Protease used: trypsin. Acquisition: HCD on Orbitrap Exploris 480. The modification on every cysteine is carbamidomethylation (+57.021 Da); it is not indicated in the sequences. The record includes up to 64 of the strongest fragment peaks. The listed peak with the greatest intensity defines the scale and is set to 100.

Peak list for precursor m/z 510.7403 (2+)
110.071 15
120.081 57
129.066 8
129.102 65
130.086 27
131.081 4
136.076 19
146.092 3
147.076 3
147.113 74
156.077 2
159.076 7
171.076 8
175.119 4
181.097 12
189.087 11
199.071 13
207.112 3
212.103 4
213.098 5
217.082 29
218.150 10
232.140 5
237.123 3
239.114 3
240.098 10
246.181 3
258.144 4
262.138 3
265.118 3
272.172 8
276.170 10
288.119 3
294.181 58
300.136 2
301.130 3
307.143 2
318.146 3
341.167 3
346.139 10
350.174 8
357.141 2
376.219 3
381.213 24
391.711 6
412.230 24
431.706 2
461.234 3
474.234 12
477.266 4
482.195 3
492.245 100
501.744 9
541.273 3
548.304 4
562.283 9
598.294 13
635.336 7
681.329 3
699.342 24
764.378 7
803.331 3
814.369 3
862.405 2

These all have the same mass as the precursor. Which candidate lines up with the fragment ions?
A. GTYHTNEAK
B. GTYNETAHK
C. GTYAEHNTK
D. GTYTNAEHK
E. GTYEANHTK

(A)
Match counts for b and y ions: 10 for A, 6 for B, 6 for C, 7 for D and 6 for E.

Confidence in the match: 0.99
Annotation: 147.11 -> y1 | 129.10 -> y1-18 | 130.09 -> y1-17 | 699.34 -> y6 | 136.08 -> immonium Y | 110.07 -> immonium H | 218.15 -> y2 | 562.28 -> y5 | 350.17 -> y6^2 | 159.08 -> b2 | 131.08 -> a2 | 803.33 -> b7 | 681.33 -> y6-18 | 341.17 -> y6-18^2 | 461.23 -> y4 | 482.20 -> internal HTNE | 431.71 -> y7^2 | 862.41 -> y7